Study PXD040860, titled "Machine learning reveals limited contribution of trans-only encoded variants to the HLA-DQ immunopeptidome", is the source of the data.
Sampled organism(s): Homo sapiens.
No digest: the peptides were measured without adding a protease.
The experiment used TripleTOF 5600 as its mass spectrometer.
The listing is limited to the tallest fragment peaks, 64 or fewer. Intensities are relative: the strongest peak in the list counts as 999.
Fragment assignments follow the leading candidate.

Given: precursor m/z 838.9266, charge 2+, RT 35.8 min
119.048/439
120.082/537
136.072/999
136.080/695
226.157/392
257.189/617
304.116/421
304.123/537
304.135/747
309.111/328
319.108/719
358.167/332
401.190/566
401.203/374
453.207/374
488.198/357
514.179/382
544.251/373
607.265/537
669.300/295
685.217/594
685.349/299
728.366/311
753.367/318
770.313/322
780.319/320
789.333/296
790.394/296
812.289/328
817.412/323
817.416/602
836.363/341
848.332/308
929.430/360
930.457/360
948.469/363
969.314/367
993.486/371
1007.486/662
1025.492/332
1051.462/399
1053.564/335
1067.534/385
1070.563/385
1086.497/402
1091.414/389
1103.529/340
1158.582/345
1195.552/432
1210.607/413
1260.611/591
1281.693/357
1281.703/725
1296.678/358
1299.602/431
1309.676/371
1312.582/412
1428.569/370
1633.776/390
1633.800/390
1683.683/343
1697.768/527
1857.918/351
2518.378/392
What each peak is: y3 = 304.135, y10 = 1070.563, b5 = 607.265, b7 = 817.412, b8 = 930.457, b11 = 1260.611, y10-17 = 1053.564, b4-18 = 488.198
Leading candidate: MRM[+15.9949]ATPLLMQALPMG
Match probability: 0.50
Lower-ranked matches: M[+15.9949]RMATPLLMQALPMG [0.40]
The site of the modification is ambiguous.
Protein's organism: Homo sapiens